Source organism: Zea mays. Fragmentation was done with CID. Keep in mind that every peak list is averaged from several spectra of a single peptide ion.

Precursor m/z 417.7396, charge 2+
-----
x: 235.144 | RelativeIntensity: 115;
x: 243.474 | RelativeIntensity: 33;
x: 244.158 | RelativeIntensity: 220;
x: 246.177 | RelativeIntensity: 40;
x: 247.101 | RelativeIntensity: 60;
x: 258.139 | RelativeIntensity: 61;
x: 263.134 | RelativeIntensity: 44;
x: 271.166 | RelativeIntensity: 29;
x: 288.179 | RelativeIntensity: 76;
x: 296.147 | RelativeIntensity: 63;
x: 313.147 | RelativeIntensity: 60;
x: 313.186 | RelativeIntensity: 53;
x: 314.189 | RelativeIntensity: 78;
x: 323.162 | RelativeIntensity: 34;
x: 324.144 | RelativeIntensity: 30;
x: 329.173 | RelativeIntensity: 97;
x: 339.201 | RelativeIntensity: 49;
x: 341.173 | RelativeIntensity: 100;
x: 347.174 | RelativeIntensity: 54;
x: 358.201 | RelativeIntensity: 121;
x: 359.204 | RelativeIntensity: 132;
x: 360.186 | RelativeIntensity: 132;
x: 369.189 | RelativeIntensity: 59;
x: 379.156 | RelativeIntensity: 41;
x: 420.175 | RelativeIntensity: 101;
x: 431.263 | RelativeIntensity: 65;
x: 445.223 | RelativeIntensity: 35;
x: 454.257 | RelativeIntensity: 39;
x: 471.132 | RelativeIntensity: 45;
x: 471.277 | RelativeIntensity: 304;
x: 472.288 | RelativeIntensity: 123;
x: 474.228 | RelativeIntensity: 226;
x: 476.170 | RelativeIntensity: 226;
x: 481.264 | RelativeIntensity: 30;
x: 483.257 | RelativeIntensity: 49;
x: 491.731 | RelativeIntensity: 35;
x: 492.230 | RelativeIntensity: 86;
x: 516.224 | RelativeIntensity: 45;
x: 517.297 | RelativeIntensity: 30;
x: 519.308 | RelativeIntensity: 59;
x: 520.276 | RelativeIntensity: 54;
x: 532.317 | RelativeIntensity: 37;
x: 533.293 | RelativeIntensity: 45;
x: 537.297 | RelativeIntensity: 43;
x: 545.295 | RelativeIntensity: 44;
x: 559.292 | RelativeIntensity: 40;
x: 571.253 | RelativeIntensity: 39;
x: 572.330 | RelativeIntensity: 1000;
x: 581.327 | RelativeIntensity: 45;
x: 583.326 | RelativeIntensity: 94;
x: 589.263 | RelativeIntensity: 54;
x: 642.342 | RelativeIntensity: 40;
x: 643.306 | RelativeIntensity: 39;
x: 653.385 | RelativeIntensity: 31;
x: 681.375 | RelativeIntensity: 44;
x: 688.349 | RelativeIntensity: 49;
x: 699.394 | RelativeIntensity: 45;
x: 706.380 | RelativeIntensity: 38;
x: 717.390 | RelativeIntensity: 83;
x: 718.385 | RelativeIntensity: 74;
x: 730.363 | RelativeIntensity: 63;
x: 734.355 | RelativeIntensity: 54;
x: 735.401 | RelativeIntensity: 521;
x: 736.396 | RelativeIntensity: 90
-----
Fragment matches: y2 +PK at 244.158 | y3 +N at 358.201 | y4 +I at 471.277 | y5 +T at 572.330 | y6 +Y at 735.401 | b2 +VY at 263.134 | b6 at 688.349 | y3-NH3 at 341.173 | y4-NH3 at 454.257 | y6-H2O at 717.390 | y6-NH3 at 718.385 | y6-H2O++ at 359.204 | a2 at 235.144 | int. TIN at 329.173 | int. YTIN at 492.230 | y4 isotope at 472.288 | y6 isotope at 736.396
Putative peptide: VYTINPK
How sure: almost certain
Close rivals: n/a
Modified residues: none
Theoretical neutral mass: 833.4647 Da
Bond coverage: 6 of 6
From protein: Small ribosomal subunit protein uS12cz/uS12cy (rps12-A, P12340)
Species: Zea mays